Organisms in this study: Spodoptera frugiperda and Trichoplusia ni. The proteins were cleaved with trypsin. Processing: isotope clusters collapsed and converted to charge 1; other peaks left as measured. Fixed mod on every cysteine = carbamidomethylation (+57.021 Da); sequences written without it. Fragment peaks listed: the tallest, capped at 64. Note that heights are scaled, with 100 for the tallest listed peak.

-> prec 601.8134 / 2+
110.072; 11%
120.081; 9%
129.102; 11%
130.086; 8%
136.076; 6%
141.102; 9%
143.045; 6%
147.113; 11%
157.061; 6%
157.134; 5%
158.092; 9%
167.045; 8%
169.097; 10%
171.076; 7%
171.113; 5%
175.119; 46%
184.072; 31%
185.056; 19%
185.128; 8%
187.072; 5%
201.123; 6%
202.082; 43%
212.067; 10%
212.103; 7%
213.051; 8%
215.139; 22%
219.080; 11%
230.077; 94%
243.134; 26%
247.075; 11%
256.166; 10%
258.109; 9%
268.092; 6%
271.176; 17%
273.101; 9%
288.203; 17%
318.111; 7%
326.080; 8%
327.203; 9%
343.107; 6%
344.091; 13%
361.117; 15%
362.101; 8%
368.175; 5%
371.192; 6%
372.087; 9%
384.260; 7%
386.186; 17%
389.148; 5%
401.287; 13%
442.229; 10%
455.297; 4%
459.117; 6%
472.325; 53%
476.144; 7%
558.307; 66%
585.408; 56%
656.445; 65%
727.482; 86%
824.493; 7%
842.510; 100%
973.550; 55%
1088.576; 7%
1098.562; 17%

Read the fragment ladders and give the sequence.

Converting the precursor at m/z 601.8134 (2+) to neutral mass gives 1201.612 Da.

Beginning at water plus a proton (19.018), read the y ions from the C-terminus:
y1 175.119: +156.101 = R
y2 288.203: +113.084 = L/I
y3 401.287: +113.084 = L/I
y4 472.325: +71.038 = A
y5 585.408: +113.083 = L/I
y6 656.445: +71.037 = A
y7 727.482: +71.037 = A
y8 842.510: +115.028 = D
y9 973.550: +131.040 = M
y10 1088.576: +115.026 = D
Gap from the last y ion to MH+: 114.04 = N

b ions in order from the N-terminus, measured from a proton (1.007):
b2 230.077: +229.070 = a mass that would fit D + N
b3 361.117: +131.040 = M
b4 476.144: +115.027 = D

The spectrum matches NDMDAAIAILR, whose calculated mass is 1201.613 Da. Note that the steps do not separate L from I.

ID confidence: 0.99
Fragment matches:
157.134 internal AI-28
158.092 y1-17
175.119 y1
185.128 internal AI
187.072 internal DA
202.082 a2
212.067 b2-18
213.051 b2-17
219.080 internal DM-28
230.077 b2
247.075 internal DM
256.166 internal AAI
258.109 internal DAA
271.176 y2-17
288.203 y2
318.111 internal MDA
327.203 internal AAIA
343.107 b3-18
344.091 b3-17
361.117 b3
362.101 internal DMD
371.192 internal DAAI
384.260 y3-17
389.148 internal MDAA
401.287 y3
455.297 y4-17
459.117 b4-17
472.325 y4
476.144 b4
585.408 y5
656.445 y6
727.482 y7
824.493 y8-18
842.510 y8
973.550 y9
1088.576 y10